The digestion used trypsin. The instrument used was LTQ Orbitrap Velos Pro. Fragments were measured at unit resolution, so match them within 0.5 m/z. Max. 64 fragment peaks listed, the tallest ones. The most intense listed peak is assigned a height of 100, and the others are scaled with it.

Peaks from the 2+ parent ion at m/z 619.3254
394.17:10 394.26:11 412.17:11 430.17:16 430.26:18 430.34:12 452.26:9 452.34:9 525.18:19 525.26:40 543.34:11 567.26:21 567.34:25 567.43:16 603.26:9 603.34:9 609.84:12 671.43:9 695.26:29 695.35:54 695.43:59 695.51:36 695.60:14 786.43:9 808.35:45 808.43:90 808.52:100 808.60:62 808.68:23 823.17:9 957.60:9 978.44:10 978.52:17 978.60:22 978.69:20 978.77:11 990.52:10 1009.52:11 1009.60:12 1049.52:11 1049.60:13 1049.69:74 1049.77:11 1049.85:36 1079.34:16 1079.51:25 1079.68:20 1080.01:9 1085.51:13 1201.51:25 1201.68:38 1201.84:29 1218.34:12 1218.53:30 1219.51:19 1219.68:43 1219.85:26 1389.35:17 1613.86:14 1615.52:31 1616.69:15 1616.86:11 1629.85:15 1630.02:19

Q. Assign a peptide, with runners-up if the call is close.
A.
1. STAGLLQDGFTK (0.99)

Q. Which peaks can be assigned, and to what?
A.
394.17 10 none
394.26 11 none
412.17 11 b5-H2O
430.17 16 none
430.26 18 b5
430.34 12 none
452.26 9 y4
452.34 9 none
525.18 19 none
525.26 40 y10 2+ or b6-H2O
543.34 11 b6
567.26 21 none
567.34 25 y5
567.43 16 none
603.26 9 none
603.34 9 none
609.84 12 none
671.43 9 b7
695.26 29 none
695.35 54 none
695.43 59 y6
695.51 36 none
695.60 14 none
786.43 9 b8
808.35 45 none
808.43 90 none
808.52 100 y7
808.60 62 none
808.68 23 none
823.17 9 none
957.60 9 none
978.44 10 none
978.52 17 none
978.60 22 y9
978.69 20 none
978.77 11 none
990.52 10 b10
1009.52 11 none
1009.60 12 none
1049.52 11 none
1049.60 13 none
1049.69 74 y10
1049.77 11 none
1049.85 36 none
1079.34 16 none
1079.51 25 none
1079.68 20 none
1080.01 9 none
1085.51 13 none
1201.51 25 none
1201.68 38 none
1201.84 29 none
1218.34 12 none
1218.53 30 none
1219.51 19 none
1219.68 43 none
1219.85 26 none
1389.35 17 none
1613.86 14 none
1615.52 31 none
1616.69 15 none
1616.86 11 none
1629.85 15 none
1630.02 19 none

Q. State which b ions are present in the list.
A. b5, b6, b7, b8 and b10.

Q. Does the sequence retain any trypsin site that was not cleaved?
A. None were missed.